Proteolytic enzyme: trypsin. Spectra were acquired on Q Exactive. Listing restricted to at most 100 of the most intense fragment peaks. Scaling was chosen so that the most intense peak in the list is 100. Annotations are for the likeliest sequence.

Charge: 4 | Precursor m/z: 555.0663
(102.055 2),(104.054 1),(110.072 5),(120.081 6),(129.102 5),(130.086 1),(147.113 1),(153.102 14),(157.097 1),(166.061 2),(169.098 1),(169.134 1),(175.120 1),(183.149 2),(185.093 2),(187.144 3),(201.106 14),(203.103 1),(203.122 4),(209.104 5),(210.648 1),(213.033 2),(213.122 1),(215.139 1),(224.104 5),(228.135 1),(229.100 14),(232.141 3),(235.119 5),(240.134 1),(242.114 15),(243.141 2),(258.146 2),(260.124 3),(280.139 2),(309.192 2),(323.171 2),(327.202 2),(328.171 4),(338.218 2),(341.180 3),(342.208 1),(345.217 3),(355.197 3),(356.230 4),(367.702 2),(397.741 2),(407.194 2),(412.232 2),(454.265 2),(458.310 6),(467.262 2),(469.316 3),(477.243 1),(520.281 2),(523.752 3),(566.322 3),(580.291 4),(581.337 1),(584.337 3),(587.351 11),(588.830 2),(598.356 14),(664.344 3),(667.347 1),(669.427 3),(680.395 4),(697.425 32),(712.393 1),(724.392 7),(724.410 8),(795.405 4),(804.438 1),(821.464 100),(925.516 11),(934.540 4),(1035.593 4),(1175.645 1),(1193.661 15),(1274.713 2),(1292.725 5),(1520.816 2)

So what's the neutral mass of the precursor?
The calculation (m/z − 1.00728) × 4 returns 2216.236 Da.

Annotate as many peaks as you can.
175.12,y1
232.14,y2
458.31,y4
587.35,y5
724.41,y6
821.46,y7
934.54,y8
1035.59,y9
1193.66,y11
1292.73,y12
712.39,y13^2
1520.82,y14
243.14,b2
356.23,b3
469.32,b4
598.36,b5
697.43,b6
397.74,b7^2
925.52,b8
804.44,y7-17
1175.65,y11-18
588.83,y11-17^2
1274.71,y12-18
338.22,b3-18
581.34,b5-17
680.40,b6-17
454.27,b8-18^2
669.43,a6
129.10,VG-28 internal
157.10,VG internal
185.09,TT-18 internal
187.14,TI-28 internal
201.11,PM-28 internal
203.10,TT internal
215.14,TI internal
228.14,NL internal
229.10,PM internal
235.12,PH internal
240.13,VGT-18 internal
242.11,GTT-18 internal
258.15,VGT internal
260.12,GTT internal
328.17,VPM internal
477.24,IPHE internal
102.06,imm. E
104.05,imm. M
110.07,imm. H

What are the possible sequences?
KNLIEVPMVGTTIPHEIIGR
Probability correct: 0.99

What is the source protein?
Small ribosomal subunit protein uS5 (rpsE, P21467), residues 69 to 88.

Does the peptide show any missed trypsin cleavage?
Cleavage did not occur after K1; the total is 1.